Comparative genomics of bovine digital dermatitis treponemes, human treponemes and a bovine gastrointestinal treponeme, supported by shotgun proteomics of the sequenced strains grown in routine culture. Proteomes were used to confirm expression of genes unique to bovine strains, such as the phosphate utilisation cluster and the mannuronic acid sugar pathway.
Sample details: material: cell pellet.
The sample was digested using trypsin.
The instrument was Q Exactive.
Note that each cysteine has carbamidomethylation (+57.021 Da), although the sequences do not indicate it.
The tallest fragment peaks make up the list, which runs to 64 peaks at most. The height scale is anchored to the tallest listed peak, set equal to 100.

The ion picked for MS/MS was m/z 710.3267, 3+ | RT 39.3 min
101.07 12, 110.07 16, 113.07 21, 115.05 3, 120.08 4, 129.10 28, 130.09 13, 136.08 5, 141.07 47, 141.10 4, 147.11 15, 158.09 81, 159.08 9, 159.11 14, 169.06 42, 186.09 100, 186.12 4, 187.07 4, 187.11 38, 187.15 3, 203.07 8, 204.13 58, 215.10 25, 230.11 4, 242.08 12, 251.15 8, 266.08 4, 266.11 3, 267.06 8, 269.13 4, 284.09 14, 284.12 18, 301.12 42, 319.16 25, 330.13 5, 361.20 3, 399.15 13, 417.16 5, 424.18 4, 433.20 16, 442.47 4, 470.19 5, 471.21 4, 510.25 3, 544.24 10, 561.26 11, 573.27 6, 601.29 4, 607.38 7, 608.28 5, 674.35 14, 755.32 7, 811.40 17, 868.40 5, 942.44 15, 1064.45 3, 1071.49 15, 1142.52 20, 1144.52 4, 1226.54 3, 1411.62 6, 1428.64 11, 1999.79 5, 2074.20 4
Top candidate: NADVDSVGTQAEMHLQNN(+0.98)GK
Assignment confidence: very high
Mods: deamidation on N18; Chemical formula: C85H137N27O35S; Monoisotopic mass: 2127.9491 Da; Precursor error: +4.3 ppm; Share of listed intensity explained: 80%; Bond coverage: 13 of 19; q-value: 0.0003; Source protein: Outer membrane lipoprotein-sorting protein (FUT82_07070, A0AAE6ITR9); Neutral mass: 2127.958 Da; Residues the ladder does not order: N1-A2, V4-V7, G8-Q10
Assigned peaks:
147.11  y1
204.13  y2
319.16  y3
433.20  y4
561.26  y5
674.35  y6
811.40  y7
942.44  y8
1071.49  y9
1142.52  y10
1428.64  y13
186.09  b2
301.12  b3
129.10  y1-H2O
130.09  y1-NH3
186.12  y2-H2O
187.11  y2-NH3
544.24  y5-NH3
1411.62  y13-NH3
169.06  b2-NH3
284.09  b3-NH3
158.09  a2
141.07  internal GT-H2O
159.08  internal GT
187.07  internal AD
203.07  internal DS
215.10  internal DV
230.11  internal TQ
251.15  internal HL
330.13  internal DVD
417.16  internal DVDS
510.25  internal MHLQ
101.07  immonium Q
110.07  immonium H